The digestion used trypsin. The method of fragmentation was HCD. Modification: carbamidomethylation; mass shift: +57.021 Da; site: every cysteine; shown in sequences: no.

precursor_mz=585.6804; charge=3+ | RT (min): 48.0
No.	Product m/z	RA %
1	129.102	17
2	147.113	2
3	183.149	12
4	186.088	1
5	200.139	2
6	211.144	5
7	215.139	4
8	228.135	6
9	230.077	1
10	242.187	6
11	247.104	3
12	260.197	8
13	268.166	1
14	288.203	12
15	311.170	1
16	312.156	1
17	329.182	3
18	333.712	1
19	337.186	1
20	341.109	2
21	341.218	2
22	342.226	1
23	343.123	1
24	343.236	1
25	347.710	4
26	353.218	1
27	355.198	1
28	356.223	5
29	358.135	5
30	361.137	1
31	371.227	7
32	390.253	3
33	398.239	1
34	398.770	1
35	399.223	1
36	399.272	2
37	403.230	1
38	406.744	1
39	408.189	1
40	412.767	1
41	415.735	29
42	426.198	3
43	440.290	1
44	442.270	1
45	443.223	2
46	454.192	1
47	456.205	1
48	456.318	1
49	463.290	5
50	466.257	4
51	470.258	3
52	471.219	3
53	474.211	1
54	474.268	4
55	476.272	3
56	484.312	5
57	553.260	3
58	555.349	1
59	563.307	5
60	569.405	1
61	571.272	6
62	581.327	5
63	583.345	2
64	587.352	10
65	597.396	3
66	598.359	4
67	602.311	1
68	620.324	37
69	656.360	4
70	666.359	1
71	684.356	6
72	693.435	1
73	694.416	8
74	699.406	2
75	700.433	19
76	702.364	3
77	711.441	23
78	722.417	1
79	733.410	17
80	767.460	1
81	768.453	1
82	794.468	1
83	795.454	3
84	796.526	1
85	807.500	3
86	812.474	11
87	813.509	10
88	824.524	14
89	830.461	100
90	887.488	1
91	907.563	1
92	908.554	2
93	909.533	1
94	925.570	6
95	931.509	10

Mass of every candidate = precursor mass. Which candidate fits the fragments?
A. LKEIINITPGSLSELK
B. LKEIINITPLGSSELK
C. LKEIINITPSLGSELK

B
Counting the matched b and y ions gives 18 for A, 20 for B and 18 for C.

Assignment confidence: near certain
Peak assignments: y1-H2O 129.102, y1 147.113, internal PL-CO 183.149, internal IN-CO 200.139, internal PL 211.144, internal IT 215.139, internal IN 228.135, b2 242.187, y2 260.197, internal PLG 268.166, internal NIT-H2O 311.170, internal NIT 329.182, internal IIN 341.218, a3 343.236, b6-NH3^2 347.710, b3-H2O 353.218, internal PLGS 355.198, b6^2 356.223, internal GSSE 361.137, b3 371.227, b7^2 412.767, y8^2 415.735, a4 456.318, b8^2 463.290, y9^2 466.257, internal EIIN 470.258, y4 476.272, b4 484.312, y5 563.307, a5 569.405, internal PLGSSE 571.272, b5 597.396, y6-H2O 602.311, y6 620.324, b6-H2O 693.435, b6-NH3 694.416, b6 711.441, y7 733.410, a7 796.526, b7-NH3 807.500, y15-H2O^2 812.474, b7 824.524, y8 830.461, b8-H2O 907.563, b8-NH3 908.554, b8 925.570, y9 931.509